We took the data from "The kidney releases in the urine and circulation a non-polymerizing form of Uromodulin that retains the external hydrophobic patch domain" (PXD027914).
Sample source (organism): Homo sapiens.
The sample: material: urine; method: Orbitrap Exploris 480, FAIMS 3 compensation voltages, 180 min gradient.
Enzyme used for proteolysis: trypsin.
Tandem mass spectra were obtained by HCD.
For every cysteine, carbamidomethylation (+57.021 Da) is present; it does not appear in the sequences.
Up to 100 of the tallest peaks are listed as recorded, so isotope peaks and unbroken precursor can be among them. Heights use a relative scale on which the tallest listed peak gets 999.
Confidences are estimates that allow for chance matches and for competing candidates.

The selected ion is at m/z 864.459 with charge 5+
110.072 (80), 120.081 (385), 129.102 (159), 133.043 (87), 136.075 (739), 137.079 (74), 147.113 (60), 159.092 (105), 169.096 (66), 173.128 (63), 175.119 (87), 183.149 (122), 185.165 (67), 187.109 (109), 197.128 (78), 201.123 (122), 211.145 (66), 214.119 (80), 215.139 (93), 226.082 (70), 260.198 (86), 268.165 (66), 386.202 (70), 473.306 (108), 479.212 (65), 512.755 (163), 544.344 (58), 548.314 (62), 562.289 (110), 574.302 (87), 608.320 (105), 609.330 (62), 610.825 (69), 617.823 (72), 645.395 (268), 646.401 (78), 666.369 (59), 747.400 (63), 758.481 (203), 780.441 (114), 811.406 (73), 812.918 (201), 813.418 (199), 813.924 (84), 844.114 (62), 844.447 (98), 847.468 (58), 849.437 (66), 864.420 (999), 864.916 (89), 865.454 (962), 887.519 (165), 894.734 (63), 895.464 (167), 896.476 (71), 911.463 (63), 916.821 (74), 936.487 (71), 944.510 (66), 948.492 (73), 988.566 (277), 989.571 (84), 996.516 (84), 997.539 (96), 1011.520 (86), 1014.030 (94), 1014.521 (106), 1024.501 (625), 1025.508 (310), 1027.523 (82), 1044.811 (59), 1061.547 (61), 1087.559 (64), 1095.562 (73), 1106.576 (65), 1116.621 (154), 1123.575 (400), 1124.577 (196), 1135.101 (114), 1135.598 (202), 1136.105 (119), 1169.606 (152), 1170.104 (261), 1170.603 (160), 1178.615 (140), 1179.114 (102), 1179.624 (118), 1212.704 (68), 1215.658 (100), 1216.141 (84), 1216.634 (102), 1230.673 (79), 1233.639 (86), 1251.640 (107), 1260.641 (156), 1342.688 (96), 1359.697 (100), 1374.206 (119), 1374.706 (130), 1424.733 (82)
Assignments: 147.11 [y(1) +K] | 260.20 [y(2) +I] | 473.31 [y(4) +NV] | 544.34 [y(5) +A] | 645.40 [y(6) +T] | 758.48 [y(7) +I] | 887.52 [y(8) +E] | 988.57 [y(9) +T] | 1116.62 [y(11) +GA] | 1230.67 [y(12) +N] | 1359.70 [y(13) +E] | 1251.64 [y(35)+++] | 214.12 [b(2) +VN] | 780.44 [b(7)] | 895.46 [b(8) +D] | 1024.50 [b(9) +E] | 512.76 [b(9)++] | 1123.58 [b(10) +V] | 562.29 [b(10)++] | 610.83 [b(11)++ +P] | 1014.03 [b(19)++] | 1135.10 [b(21)++ +LE] | 1178.62 [b(22)++ +S] | 1374.21 [b(25)++ +YLD] | 129.10 [y(1)-H2O] | 1342.69 [y(13)-NH3] | 1061.55 [b(20)-H2O++] | 1169.61 [b(22)-H2O++] | 1170.10 [b(22)-NH3++] | 996.52 [a(9)] | 173.13 [internal LS-CO] | 183.15 [internal PI-CO] | 197.13 [internal PV] | 201.12 [internal LS] | 211.15 [internal PI] | 215.14 [internal TL] | 386.20 [internal TANV] | 479.21 [internal SYLD] | 110.07 [imm(H)] | 136.08 [imm(Y)] | 137.08 [imm(Y) M+1] | 646.40 [y(6) M+1] | 989.57 [y(9) M+1] | 1025.51 [b(9) M+1] | 1124.58 [b(10) M+1] | 1135.60 [b(21)++ M+1] | 1136.11 [b(21)++ M+2] | 1170.60 [b(22)-NH3++ M+1] | 1179.11 [b(22)++ M+1] | 1179.62 [b(22)++ M+2] | 1374.71 [b(25)++ M+1]
Leading candidate: VNVRPVDDEVPILSHPTGTLESYLDVLENGATEITANVIK, probability 99%
Mods: none
Elemental formula: C190H309N49O65
Monoisotopic mass: 4317.2380 Da
Intensity explained: 55%
Backbone bonds with an ion: 22 of 39
Precursor neutral mass: 4317.259 Da